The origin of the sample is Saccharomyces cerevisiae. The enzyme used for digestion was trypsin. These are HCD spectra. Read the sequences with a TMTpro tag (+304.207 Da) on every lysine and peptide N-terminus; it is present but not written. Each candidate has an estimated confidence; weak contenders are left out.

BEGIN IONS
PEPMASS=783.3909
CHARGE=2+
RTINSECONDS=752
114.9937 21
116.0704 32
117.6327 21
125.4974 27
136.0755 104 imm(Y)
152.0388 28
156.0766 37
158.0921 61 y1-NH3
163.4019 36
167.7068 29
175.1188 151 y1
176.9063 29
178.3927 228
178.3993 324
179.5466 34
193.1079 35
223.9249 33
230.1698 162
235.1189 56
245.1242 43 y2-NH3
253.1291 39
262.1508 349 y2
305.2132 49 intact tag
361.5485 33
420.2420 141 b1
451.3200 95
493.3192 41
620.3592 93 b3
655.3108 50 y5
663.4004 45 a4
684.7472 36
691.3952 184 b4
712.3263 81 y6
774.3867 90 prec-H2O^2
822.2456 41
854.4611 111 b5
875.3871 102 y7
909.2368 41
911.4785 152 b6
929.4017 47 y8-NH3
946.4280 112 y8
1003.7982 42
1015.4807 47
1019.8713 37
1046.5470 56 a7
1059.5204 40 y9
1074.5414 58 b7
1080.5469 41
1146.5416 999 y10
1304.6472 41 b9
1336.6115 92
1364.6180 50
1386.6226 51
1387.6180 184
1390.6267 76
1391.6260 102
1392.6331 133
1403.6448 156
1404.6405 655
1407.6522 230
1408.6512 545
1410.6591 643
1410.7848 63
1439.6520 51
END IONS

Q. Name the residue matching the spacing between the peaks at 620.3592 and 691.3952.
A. It works out to 71.0360, which fits alanine (A) (residue mass 71.0371).

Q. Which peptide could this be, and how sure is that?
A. DSLAYGYTESR, probability 99%

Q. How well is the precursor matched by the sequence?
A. Against the calculated m/z of 783.3920, the error is -1.4 ppm.

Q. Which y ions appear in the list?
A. y1, y2, y5, y6, y7, y8, y9 and y10.

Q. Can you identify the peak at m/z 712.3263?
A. m/z 712.3263: y6, the last 6 residues (GYTESR), charge 1+.

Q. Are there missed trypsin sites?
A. No site was missed.